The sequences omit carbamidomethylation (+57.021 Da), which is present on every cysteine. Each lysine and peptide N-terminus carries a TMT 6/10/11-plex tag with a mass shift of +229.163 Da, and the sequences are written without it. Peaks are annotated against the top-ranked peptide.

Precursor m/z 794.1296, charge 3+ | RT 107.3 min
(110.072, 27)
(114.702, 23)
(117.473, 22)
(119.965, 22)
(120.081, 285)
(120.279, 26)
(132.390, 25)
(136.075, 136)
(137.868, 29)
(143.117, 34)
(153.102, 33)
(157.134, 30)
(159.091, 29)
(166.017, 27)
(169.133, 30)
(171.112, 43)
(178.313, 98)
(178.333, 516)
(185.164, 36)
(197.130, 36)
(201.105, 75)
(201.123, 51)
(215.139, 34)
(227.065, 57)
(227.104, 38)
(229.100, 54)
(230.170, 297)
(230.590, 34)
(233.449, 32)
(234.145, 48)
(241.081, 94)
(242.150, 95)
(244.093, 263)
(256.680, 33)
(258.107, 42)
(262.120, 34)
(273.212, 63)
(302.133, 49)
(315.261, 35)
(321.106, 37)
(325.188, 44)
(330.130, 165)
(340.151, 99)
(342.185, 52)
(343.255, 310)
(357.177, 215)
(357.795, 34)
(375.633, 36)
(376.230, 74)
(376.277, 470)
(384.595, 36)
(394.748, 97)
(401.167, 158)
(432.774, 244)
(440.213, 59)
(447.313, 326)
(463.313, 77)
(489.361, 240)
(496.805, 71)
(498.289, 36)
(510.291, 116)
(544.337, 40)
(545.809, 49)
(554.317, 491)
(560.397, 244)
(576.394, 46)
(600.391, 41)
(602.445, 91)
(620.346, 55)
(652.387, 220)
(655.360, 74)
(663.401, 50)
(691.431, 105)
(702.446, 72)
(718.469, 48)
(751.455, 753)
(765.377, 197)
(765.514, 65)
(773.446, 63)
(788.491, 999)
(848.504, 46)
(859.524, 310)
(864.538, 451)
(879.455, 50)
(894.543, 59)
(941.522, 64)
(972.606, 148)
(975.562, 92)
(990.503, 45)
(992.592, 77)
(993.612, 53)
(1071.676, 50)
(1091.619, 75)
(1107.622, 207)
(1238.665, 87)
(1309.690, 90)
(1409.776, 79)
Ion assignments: 143.117: AV-CO internal, 171.112: AV internal, 201.105: PM-CO internal, 229.100: PM internal, 230.170: tag ion, 242.150: LQ internal, 244.093: QD internal, 315.261: a1+, 342.185: PML internal, 343.255: b1+, 357.177: LQD internal, 376.277: y1+, 394.748: y5++, 447.313: y2+, 560.397: y3+, 652.387: b4+, 691.431: y4+, 751.455: b5+, 788.491: y5+, 859.524: y6+, 864.538: b6+, 972.606: y7+, 975.562: b7-NH3+, 992.592: b7+, 1071.676: y8+, 1107.622: b8+, 1238.665: b9+, 1309.690: b10+
Peptide: IPPDVLQDMAVIAPMLAK
Confidence: 99%
Elemental formula: C103[13C]8H188N22[15N]2O28S2
Share of listed intensity explained: 53%
Bonds covered: 15 of 17
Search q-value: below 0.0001
Protein match: Protein-tyrosine sulfotransferase 1 (TPST1, O60507)
Location: 306-323
Organism: Homo sapiens
Order taken from the database: P2-D4

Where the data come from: This sample is of Homo sapiens origin. Recorded for this sample: material: cultured cells. Proteolysis was carried out with trypsin. Acquisition details: instrument Orbitrap Fusion Lumos, fragmentation HCD.